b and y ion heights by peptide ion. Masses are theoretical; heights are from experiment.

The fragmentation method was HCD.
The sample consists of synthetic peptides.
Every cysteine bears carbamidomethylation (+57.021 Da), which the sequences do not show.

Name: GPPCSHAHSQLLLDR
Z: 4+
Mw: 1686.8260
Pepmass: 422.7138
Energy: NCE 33
mz: [155.081, 175.119, 290.146, 403.230, 511.925, 516.314, 530.225, 595.325, 629.398, 638.841, 718.857, 757.457, 844.489, 1052.585]
intensity: [53.3, 91.0, 24.8, 100.0, 59.5, 73.3, 27.9, 15.9, 51.1, 24.1, 59.8, 16.4, 38.3, 22.2]
ion: ["b2", "y1", "y2", "y3", "y13+++", "y4", "b10++", "y10++", "y5", "y11++", "y12++", "y6", "y7", "y9"]

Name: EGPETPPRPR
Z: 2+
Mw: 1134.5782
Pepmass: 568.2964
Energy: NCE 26
mz: [175.119, 272.172, 284.124, 362.217, 475.264, 503.775, 514.214, 622.378]
intensity: [9.6, 4.7, 3.0, 27.2, 21.8, 100.0, 3.9, 25.6]
ion: ["y1", "y2", "b3", "y6++", "y8++", "y9++", "b5", "y5"]

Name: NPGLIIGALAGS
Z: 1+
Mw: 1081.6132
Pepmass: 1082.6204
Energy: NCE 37
mz: [106.050, 163.071, 212.103, 234.108, 269.124, 382.208, 475.251, 495.293, 588.335, 608.377, 665.398, 736.435, 849.519]
intensity: [0.3, 1.0, 83.7, 1.2, 91.2, 100.0, 0.4, 37.5, 1.1, 4.7, 4.3, 6.7, 0.7]
ion: ["y1", "y2", "b2", "y3", "b3", "b4", "y6", "b5", "y7", "b6", "b7", "b8", "b9"]

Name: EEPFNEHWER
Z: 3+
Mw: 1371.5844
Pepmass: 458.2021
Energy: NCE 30
mz: [175.119, 259.092, 304.162, 314.154, 378.675, 435.696, 490.241, 509.230, 557.757, 627.300, 756.342, 870.385, 1017.454]
intensity: [19.8, 9.6, 14.5, 14.7, 4.1, 41.9, 44.6, 92.1, 100.0, 31.7, 19.8, 49.7, 24.9]
ion: ["y1", "b2", "y2", "y4++", "y5++", "y6++", "y3", "y7++", "y8++", "y4", "y5", "y6", "y7"]

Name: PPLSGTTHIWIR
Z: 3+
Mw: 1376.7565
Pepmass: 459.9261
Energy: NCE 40
mz: [175.119, 195.113, 288.203, 308.197, 362.716, 395.229, 396.206, 413.240, 452.250, 463.764, 474.282, 492.275, 535.791, 553.298, 587.366, 592.333, 640.859, 654.346, 724.425, 791.405, 825.473, 926.521, 983.542, 1070.574, 1183.658]
intensity: [57.9, 7.8, 19.3, 5.9, 25.1, 5.3, 5.4, 9.7, 4.3, 3.6, 100.0, 12.4, 35.4, 6.3, 82.4, 14.4, 2.1, 10.6, 31.5, 6.1, 17.5, 6.5, 18.0, 51.3, 14.0]
ion: ["y1", "b2", "y2", "b3", "y5++", "b4", "b8++", "y6++", "b5", "y7++", "y3", "y8++", "y9++", "b6", "y4", "y10++", "y11++", "b7", "y5", "b8", "y6", "y7", "y8", "y9", "y10"]

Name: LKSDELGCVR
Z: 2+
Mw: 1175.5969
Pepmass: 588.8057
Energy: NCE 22
mz: [175.119, 242.186, 274.187, 329.218, 434.218, 444.245, 491.239, 532.264, 573.288, 604.324, 686.372, 733.366, 743.393, 848.393, 935.425, 1002.492]
intensity: [4.5, 52.1, 1.9, 4.5, 2.9, 8.0, 17.3, 33.6, 8.0, 13.6, 10.6, 10.9, 1.1, 9.3, 100.0, 3.1]
ion: ["y1", "b2", "y2", "b3", "y3", "b4", "y4", "y9++", "b5", "y5", "b6", "y6", "b7", "y7", "y8", "b9"]

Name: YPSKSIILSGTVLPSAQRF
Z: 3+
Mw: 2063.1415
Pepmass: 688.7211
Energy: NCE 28
mz: [166.086, 322.187, 353.188, 409.730, 521.283, 574.322, 608.315, 705.368, 789.451, 818.452, 902.520, 902.535, 917.520, 989.567, 1075.589, 1147.636, 1246.704, 1359.788]
intensity: [25.1, 3.0, 37.9, 6.6, 5.2, 11.6, 9.8, 100.0, 5.7, 26.2, 6.9, 6.9, 7.4, 3.1, 3.5, 6.5, 5.4, 4.2]
ion: ["y1", "y2", "y6++", "y7++", "y4", "b11++", "y5", "y6", "b7", "y7", "y17++", "b8", "y8", "b9", "y10", "b11", "b12", "b13"]

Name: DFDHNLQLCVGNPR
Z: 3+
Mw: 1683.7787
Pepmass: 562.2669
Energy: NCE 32
mz: [175.119, 263.103, 271.656, 272.172, 315.119, 351.671, 371.661, 378.130, 386.215, 408.213, 435.691, 443.236, 472.243, 492.233, 515.188, 542.305, 572.248, 629.231, 654.336, 702.335, 711.849, 742.315, 815.419, 870.374, 943.478, 983.458, 1056.562, 1143.489, 1170.605]
intensity: [3.3, 4.0, 2.1, 12.1, 0.9, 7.8, 8.3, 0.3, 6.2, 2.1, 11.2, 100.0, 0.2, 4.7, 7.2, 78.4, 0.5, 24.0, 0.4, 74.3, 0.8, 28.2, 32.8, 36.4, 1.2, 11.2, 0.2, 2.4, 0.3]
ion: ["y1", "b2", "y5++", "y2", "b5++", "y6++", "b6++", "b3", "y3", "y7++", "b7++", "y4", "y8++", "b8++", "b4", "y5", "b9++", "b5", "y11++", "y6", "y12++", "b6", "y7", "b7", "y8", "b8", "y9", "b9", "y10"]

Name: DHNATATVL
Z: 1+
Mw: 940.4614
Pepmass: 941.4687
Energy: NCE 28
mz: [253.093, 367.136, 438.173, 539.221, 610.258, 711.306, 810.374]
intensity: [64.1, 66.5, 100.0, 55.0, 70.7, 87.5, 59.8]
ion: ["b2", "b3", "b4", "b5", "b6", "b7", "b8"]